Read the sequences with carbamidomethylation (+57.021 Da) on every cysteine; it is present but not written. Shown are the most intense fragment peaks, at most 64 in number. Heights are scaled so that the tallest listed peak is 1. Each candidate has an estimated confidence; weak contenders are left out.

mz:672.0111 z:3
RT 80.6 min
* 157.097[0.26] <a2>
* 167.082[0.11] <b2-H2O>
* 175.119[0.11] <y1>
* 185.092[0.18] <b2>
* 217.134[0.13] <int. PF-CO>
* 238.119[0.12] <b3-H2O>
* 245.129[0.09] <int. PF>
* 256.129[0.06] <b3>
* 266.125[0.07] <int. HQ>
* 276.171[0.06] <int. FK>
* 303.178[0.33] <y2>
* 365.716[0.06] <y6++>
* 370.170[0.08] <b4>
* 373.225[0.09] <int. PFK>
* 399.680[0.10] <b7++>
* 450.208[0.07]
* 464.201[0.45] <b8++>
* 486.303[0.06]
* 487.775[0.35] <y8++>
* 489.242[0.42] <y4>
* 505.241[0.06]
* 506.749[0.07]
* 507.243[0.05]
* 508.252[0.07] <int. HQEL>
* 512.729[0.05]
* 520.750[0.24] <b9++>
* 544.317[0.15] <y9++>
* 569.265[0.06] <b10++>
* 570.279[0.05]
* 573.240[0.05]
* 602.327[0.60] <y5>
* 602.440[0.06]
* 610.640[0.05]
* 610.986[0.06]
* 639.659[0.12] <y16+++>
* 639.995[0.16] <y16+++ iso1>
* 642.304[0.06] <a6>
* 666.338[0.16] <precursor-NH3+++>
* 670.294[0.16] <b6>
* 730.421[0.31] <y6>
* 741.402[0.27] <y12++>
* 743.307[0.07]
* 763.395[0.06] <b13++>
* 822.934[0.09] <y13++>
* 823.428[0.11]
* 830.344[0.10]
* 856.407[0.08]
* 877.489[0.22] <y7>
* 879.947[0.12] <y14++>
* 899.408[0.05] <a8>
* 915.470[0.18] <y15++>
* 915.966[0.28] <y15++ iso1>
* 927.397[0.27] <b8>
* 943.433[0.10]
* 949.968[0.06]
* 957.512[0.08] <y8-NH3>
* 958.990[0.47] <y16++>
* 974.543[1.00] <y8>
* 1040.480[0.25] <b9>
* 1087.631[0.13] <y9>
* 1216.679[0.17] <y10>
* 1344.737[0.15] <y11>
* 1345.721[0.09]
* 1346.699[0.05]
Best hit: PSANYHQELPFKLGEQR 99%
Mass error: +2.3 ppm | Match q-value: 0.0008 | From protein: SAHS3 (RvY_01561-1, A0A1D1UKM2) | Location: 68-84 | Organism: Ramazzottius varieornatus | Precursor neutral mass: 2013.011 Da | Residues the ladder does not order: G14-E15

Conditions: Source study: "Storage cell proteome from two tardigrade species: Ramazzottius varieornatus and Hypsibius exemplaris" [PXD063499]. The study's record names Ramazzottius varieornatus and Hypsibius exemplaris. The sample: material: storage cells; treatment: starved 48 h. Protease used: trypsin. Recorded with HCD fragmentation (instrument: Orbitrap Exploris 480).